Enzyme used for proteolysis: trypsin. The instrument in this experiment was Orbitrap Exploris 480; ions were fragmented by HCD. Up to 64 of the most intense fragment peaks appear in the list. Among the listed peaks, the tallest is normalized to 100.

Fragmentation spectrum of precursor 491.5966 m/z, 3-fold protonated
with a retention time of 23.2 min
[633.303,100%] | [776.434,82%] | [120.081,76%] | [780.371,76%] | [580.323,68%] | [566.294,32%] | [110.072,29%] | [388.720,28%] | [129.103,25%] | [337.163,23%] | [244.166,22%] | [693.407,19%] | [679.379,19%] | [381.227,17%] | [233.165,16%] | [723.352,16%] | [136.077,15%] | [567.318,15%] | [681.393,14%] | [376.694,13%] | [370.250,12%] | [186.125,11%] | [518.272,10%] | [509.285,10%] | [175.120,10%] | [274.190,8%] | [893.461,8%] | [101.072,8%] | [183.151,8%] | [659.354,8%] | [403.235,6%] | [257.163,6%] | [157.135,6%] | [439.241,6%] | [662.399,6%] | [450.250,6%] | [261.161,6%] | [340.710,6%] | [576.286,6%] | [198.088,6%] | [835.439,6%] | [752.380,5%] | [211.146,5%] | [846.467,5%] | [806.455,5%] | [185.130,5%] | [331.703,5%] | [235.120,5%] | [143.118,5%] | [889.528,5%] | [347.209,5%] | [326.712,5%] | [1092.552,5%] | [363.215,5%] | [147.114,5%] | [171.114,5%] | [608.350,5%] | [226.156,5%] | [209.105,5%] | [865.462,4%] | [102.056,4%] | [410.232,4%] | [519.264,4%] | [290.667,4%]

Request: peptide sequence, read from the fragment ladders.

The 3+ precursor at m/z 491.5966 corresponds to a neutral mass of 1471.768 Da.

y ladder from the C-terminus, baseline water + proton = 19.018:
y1 147.114: +128.096 = K
y2 244.166: +97.052 = P
y3 381.227: +137.061 = H
y4 509.285: +128.058 = Q
y5 580.323: +71.038 = A
y6 693.407: +113.084 = L/I
Taking the last y ion from MH+ leaves 779.37 = an unassigned stretch

b ladder from the N-terminus, baseline proton = 1.007:
b 518.272: +517.265 = an unassigned stretch
b 633.303: +115.031 = D
b 780.371: +147.068 = F
b 893.461: +113.090 = L/I
b 1092.552: +199.091 = maybe A + Q; order not shown
From the last b ion to the whole peptide (MH+ - H2O): 362.21 = an unassigned stretch

Result: (517.265 Da)DFLAQHPK, incomplete where a mass is shown. L = Leu or Ile.

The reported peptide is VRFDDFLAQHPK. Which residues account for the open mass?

517.265 Da is VRFD, whose residues add up to 517.265.
Peptide mass: 1471.757 Da (calculated).

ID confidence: confident
Annotated peaks: 101.072: immonium Q; 110.072: immonium H; 120.081: immonium F; 129.103: y1-H2O; 147.114: y1; 157.135: int. LA-CO; 185.130: int. LA; 226.156: y2-H2O; 233.165: int. FL-CO; 235.120: int. HP; 244.166: y2; 261.161: int. FL; 290.667: y5 2+; 337.163: int. AQH; 347.209: y6 2+; 363.215: y3-H2O; 381.227: y3; 450.250: int. LAQH; 509.285: y4; 518.272: b4; 580.323: y5; 633.303: b5; 693.407: y6; 752.380: a6; 780.371: b6; 865.462: a7; 893.461: b7; 1092.552: b9
Probable co-eluting peptide: QSIAGKIPLYEVR/3 at m/z 491.95, with 175.120: y1; 274.190: y2; 403.235: y3; 566.294: y4; 679.379: y5; 776.434: y6